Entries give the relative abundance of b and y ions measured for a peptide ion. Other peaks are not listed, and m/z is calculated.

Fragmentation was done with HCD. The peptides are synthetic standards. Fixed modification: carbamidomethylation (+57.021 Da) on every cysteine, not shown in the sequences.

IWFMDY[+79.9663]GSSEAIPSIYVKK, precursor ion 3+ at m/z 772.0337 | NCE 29
147.113:20 (y1), 275.208:60 (y2), 300.171:280 (b2), 374.276:20 (y3), 417.758:280 (y7^2+), 447.239:50 (b3), 537.340:80 (y4), 650.424:10 (y5), 689.882:10 (y13^2+), 693.307:10 (b5)
737.456:40 (y6), 811.397:20 (y14^2+), 834.508:999 (y7), 868.911:40 (y15^2+), 934.431:120 (y16^2+), 936.336:10 (b6), 947.592:80 (y8), 993.358:20 (b7), 1007.965:330 (y17^2+), 1018.630:70 (y9)
1080.390:40 (b8), 1101.005:40 (y18^2+), 1167.422:20 (b9), 1234.704:30 (y11), 1296.464:20 (b10), 1367.501:90 (b11), 1378.758:20 (y13)

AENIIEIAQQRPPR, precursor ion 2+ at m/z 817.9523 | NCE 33
175.119:166 (y1), 201.087:166 (b2), 315.130:999 (b3), 369.224:999 (y3), 428.214:666 (b4), 483.286:500 (y8^2+), 670.341:166 (b6), 717.912:833 (y12^2+), 852.480:166 (y7), 1094.607:166 (y9)
1207.691:166 (y10), 1266.680:500 (b11)

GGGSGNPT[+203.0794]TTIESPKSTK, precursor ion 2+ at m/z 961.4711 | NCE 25
147.113:70 (y1), 248.160:110 (y2), 259.104:110 (b4), 335.193:330 (y3), 430.168:719 (b6), 560.340:779 (y5), 647.372:999 (y6), 776.415:599 (y7), 889.499:549 (y8), 990.547:779 (y9)
1091.594:130 (y10), 1492.774:689 (y12)

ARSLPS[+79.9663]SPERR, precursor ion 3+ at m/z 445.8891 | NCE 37
158.092:40 (b3^2+), 166.114:569 (y2^2+), 175.119:559 (y1), 228.146:130 (b2), 279.161:220 (y4^2+), 315.178:310 (b3), 322.677:120 (y5^2+), 331.220:90 (y2), 428.262:999 (b4), 460.263:80 (y3)
557.315:170 (y4), 644.347:20 (y5)

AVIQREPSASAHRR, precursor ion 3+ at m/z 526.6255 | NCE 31
171.113:230 (b2), 175.119:509 (y1), 234.643:70 (y3^2+), 270.162:50 (y4^2+), 284.197:40 (b3), 313.678:50 (y5^2+), 331.220:20 (y2), 349.196:60 (y6^2+), 441.239:999 (y8^2+), 468.279:50 (y3)
505.760:80 (y9^2+), 539.316:30 (y4), 568.357:50 (b5), 583.810:20 (y10^2+), 626.348:90 (y5), 647.840:130 (y11^2+), 697.399:400 (b6), 702.379:390 (b13^2+), 704.382:270 (y12^2+), 753.916:30 (y13^2+)
881.470:40 (y8), 1039.553:30 (b10), 1110.590:30 (b11)